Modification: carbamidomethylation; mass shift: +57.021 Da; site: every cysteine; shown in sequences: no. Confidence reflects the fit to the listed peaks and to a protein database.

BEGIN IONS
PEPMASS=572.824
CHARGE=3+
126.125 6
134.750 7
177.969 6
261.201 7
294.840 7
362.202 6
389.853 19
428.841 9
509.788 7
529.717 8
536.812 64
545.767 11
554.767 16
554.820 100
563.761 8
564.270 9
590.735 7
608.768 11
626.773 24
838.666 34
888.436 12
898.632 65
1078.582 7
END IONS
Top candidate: unidentified

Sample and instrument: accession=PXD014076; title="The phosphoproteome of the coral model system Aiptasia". The sample was obtained from Exaiptasia diaphana. Conditions of this sample: material: whole anemones; extract: TiO2 phosphopeptide enrichment after high pH fractionation. The protein sample was treated with trypsin for digestion. Fragment peaks have been charge-reduced to 1+ wherever their charge could be determined.